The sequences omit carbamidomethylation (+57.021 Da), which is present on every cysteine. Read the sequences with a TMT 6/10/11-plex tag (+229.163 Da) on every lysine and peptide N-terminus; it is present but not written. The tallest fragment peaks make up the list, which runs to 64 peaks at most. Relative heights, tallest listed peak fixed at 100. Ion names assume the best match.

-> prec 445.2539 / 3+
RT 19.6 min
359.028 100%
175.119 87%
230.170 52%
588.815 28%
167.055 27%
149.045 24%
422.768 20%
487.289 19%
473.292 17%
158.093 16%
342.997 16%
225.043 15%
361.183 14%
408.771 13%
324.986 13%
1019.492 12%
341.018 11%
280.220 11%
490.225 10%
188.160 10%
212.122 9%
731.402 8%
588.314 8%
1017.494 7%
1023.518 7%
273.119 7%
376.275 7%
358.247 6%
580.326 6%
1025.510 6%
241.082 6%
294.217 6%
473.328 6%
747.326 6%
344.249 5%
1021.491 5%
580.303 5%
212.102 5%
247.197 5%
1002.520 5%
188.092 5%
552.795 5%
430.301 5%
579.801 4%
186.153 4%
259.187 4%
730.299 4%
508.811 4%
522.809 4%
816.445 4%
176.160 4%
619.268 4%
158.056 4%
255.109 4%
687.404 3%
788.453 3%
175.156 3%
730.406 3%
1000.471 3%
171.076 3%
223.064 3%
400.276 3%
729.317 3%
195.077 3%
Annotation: 175.119 -> y1 +R; 361.183 -> y3 +AD; 490.225 -> y4 +E; 619.268 -> y5 +E; 747.326 -> y6 +Q; 294.217 -> b1 2+ +K; 358.247 -> b2 2+ +Q; 422.768 -> b3 2+ +E; 487.289 -> b4 2+ +E; 522.809 -> b5 2+ +A; 580.326 -> b6 2+ +D; 158.093 -> y1-NH3; 273.119 -> y2-NH3; 729.317 -> y6-H2O; 730.299 -> y6-NH3; 230.170 -> whole tag
Peptide call: KQEEADR (confidence 99%)
Molecular formula: C50[13C]8H98N14[15N]2O19
Monoisotopic mass: 1332.7403 Da
Mass error: -0.3 ppm
Explained intensity: 36%
Backbone bonds with an ion: 6 of 6
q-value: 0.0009
Source protein: Caldesmon 1 (Cald1, E9QA15)
Organism: Mus musculus
Order not shown by the fragments: none

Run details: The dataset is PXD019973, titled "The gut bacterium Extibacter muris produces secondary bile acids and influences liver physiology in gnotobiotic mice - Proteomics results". Sample: Mus musculus. Conditions of this sample: material: liver. Enzyme: trypsin. Data acquired on Q Exactive HF.